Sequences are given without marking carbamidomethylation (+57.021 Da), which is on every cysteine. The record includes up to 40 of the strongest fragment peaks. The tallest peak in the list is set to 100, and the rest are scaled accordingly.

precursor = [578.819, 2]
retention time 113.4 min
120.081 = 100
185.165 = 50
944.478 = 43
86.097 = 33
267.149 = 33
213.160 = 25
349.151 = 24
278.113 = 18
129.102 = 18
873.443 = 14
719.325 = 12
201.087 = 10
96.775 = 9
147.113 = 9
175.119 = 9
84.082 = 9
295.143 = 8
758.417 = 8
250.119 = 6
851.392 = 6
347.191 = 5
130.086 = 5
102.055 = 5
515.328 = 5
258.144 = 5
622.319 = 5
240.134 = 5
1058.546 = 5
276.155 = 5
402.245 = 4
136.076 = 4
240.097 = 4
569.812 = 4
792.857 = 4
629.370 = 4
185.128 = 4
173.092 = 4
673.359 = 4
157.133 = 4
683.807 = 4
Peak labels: 175.119 (y1 +R), 402.245 (y3 +NI), 515.328 (y4 +I), 629.370 (y5 +N), 758.417 (y6 +E), 873.443 (y7 +D), 944.478 (y8 +A), 213.160 (b2 +VL), 185.165 (a2), 569.812 (precursor-18(2+)), 86.097 (L/I immonium), 102.055 (E immonium)
Peptide call: VLADENINIR (confident)
PTMs: none | Calculated mass: 1155.6248 Da | Bonds covered: 7 of 9 | Order not shown by the fragments: V1-L2, N8-I9

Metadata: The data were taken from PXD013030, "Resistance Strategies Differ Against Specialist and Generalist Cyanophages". The sample: organism: Synechococcus; treatment: cyanophage infection. Protease for the digest: trypsin. The measurements used Q Exactive as the mass spectrometer and HCD for fragmentation.